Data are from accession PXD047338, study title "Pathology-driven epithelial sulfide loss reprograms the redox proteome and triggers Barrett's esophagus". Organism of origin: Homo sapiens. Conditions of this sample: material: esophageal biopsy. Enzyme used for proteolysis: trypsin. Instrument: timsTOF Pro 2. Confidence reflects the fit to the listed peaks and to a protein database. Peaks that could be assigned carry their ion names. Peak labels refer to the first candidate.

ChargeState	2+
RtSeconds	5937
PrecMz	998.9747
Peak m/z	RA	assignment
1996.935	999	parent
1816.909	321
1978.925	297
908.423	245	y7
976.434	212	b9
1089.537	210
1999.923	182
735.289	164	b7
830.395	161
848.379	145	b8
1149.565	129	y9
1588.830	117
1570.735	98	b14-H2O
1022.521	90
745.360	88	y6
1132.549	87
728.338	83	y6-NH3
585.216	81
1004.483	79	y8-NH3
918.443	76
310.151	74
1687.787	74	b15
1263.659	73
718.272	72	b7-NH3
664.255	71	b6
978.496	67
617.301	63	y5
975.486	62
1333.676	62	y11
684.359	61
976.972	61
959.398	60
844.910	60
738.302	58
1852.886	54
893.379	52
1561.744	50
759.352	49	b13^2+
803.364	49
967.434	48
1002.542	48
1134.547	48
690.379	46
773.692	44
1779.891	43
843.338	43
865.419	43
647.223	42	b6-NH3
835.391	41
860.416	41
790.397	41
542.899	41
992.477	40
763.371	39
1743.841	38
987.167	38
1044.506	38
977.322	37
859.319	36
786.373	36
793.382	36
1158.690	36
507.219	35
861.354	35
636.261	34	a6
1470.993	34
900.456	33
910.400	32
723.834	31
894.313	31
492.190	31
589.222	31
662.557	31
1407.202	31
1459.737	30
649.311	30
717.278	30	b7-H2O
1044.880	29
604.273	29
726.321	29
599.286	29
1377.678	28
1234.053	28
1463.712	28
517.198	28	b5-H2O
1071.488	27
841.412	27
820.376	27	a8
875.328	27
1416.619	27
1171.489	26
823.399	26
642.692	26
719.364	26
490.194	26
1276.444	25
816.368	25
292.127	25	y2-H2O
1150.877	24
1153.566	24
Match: AGNYEEALQLYQHAVQY
Assignment confidence: near certain
Modifications: none
Chemical formula: C90H129N23O29
Calculated mass: 1995.9327 Da
Precursor error: +1.1 ppm
Source protein: Vacuolar protein sorting-associated protein 4B (VPS4B, O75351)
Protein positions: 24-40
Organism: Homo sapiens
Specificity: one end was not made by the enzyme